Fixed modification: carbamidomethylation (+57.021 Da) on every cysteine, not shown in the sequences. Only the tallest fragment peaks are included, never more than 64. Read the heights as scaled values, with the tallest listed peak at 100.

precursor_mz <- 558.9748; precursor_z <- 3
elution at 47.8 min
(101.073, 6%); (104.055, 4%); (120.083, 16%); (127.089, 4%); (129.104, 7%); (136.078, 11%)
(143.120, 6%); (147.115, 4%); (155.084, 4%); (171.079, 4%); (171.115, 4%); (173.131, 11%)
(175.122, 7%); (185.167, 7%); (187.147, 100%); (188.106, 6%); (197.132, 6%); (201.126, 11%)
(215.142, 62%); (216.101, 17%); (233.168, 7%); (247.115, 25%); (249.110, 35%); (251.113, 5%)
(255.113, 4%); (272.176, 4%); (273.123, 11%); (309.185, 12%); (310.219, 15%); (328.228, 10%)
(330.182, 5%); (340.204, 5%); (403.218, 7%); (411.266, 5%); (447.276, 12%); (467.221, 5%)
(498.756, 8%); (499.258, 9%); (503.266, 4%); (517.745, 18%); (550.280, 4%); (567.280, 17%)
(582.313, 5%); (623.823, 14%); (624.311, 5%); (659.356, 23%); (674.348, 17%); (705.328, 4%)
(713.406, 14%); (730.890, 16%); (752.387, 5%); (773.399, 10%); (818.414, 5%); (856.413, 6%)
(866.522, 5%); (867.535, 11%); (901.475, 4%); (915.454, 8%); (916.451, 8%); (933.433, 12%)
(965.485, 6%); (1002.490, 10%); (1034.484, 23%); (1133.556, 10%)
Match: TLLTLVTCNPDGSKR, 0.99
PTMs: only the fixed ones
Calculated mass: 1673.8771 Da
Error: +15.2 ppm
Intensity explained: 55%
Cleavages seen: 10 of 14
Residues whose order the peaks leave open: T1-L2, P10-D11, G12-K14
Peak annotations:
m/z 175.122: y1
m/z 447.276: y4
m/z 659.356: y6
m/z 330.182: y6^2+
m/z 773.399: y7
m/z 933.433: y8
m/z 467.221: y8^2+
m/z 1034.484: y9
m/z 517.745: y9^2+
m/z 1133.556: y10
m/z 567.280: y10^2+
m/z 623.823: y11^2+
m/z 674.348: y12^2+
m/z 730.890: y13^2+
m/z 215.142: b2
m/z 328.228: b3
m/z 197.132: b2-H2O
m/z 310.219: b3-H2O
m/z 411.266: b4-H2O
m/z 187.147: a2
m/z 173.131: int. VT-CO
m/z 201.126: int. VT

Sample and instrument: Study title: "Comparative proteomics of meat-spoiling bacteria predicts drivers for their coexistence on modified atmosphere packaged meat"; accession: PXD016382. Sample conditions: material: bacterial cells; medium: meat simulation medium; time: exponential growth phase. The proteins were cleaved with trypsin. Acquisition details: instrument Q Exactive HF-X, fragmentation HCD.